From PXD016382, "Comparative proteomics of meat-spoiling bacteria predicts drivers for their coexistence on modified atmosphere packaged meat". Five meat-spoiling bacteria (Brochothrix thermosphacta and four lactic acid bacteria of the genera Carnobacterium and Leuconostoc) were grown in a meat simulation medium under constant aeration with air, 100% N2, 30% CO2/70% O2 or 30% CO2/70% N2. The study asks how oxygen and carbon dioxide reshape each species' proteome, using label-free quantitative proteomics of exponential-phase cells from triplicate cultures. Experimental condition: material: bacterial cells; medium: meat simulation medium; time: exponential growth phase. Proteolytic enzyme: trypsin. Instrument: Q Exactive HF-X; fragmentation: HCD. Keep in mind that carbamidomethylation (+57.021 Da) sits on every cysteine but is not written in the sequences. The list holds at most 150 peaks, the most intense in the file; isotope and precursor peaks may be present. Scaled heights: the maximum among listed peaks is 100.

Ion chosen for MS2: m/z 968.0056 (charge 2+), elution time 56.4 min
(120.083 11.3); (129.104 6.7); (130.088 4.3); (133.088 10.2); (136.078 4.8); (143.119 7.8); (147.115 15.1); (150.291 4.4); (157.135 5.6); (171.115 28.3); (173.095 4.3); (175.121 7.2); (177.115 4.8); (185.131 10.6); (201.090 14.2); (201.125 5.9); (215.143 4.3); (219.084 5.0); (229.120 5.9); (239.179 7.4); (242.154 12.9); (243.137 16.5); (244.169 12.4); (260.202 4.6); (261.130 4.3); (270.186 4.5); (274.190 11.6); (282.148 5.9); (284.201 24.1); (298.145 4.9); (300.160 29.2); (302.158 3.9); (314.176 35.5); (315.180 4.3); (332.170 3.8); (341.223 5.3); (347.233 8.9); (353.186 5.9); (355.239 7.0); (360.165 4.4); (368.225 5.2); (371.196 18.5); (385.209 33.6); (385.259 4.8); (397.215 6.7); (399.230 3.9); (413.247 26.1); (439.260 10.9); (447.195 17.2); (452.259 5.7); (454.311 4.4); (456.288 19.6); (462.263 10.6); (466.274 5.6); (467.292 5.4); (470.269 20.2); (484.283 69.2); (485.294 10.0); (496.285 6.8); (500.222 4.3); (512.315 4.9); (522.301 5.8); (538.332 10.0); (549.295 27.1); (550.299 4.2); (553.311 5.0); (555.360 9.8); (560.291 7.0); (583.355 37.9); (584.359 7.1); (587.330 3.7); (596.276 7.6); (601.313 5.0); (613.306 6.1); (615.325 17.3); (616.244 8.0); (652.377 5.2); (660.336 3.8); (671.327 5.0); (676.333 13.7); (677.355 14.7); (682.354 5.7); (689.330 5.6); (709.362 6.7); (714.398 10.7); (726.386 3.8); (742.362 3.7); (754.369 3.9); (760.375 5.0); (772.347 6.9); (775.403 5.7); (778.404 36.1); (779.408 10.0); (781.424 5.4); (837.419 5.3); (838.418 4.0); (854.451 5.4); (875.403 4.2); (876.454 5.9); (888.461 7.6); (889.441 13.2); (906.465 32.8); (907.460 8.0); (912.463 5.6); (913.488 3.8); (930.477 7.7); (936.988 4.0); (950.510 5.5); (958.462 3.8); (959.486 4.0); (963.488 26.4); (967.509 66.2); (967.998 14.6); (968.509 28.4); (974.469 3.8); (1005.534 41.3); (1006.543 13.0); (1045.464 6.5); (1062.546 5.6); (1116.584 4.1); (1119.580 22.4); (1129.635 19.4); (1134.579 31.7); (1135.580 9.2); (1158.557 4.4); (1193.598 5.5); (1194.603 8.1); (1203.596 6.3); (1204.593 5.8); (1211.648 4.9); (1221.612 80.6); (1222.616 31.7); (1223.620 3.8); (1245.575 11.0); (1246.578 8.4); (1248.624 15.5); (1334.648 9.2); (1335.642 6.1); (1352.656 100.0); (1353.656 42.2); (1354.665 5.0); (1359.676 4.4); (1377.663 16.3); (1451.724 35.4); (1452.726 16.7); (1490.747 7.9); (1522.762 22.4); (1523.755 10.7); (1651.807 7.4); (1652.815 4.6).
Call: VALEAVMSEVQTQSDSLK
P(correct): 99%
Other candidates: -
Modifications: none | Molecular formula: C81H139N21O31S | Theoretical neutral mass: 1933.9667 Da | Explained intensity: 61% | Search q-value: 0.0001 | Protein match: Chromosome partition protein Smc (smc, A0A2X0QQ28) | Position in protein: 876-893 | Taxon: Brochothrix thermosphacta | Neutral mass: 1933.997 Da
Matched peaks: y12+ = 1352.656, y11+ = 1221.612, b5+ = 484.283, y12+ 13C = 1353.656, y9+ = 1005.534, b6+ = 583.355, y7+ = 778.404, ALE internal = 314.176, y13+ = 1451.724, y8+ = 906.465, y11+ 13C = 1222.616, y10+ = 1134.579, EAV internal = 300.160, b2+ = 171.115, y5+ = 549.295, b4+ = 413.247, b3+ = 284.201, y14+ = 1522.762, a5+ = 456.288, VMSE internal = 447.195, y13+ 13C = 1452.726, LE internal = 243.137, y1+ = 147.115, y6+ = 677.355, precursor++ = 967.998, EA internal = 201.090, y8-NH3+ = 889.441, y9+ 13C = 1006.543, b7+ = 714.398, y14+ 13C = 1523.755, y4+ = 462.263, AL internal = 185.131, y7+ 13C = 779.408, a6+ = 555.360, y12-H2O+ = 1334.648, y10+ 13C = 1135.580, y3+ = 347.233, y8+ 13C = 907.460, a2+ = 143.119, b9+ = 930.477, y8-H2O+ = 888.461, y15+ = 1651.807, b6+ 13C = 584.359, y1-H2O+ = 129.104, y11-H2O+ = 1203.596, y12-H2O+ 13C = 1335.642, EAV-H2O internal = 282.148, EV internal = 229.120, SL internal = 201.125, y11-H2O+ 13C = 1204.593, b5-H2O+ = 466.274, AL-CO internal = 157.135, b9-H2O+ = 912.463, y12+ 13C2 = 1354.665, MS internal = 219.084, y15+ 13C = 1652.815, y2+ = 260.202, EA-CO internal = 173.095, ALE internal 13C = 315.180, LE-CO internal = 215.143, y1-NH3+ = 130.088, y5+ 13C = 550.299, precursor-NH3++ = 959.486, AVM internal = 302.158, y11+ 13C2 = 1223.620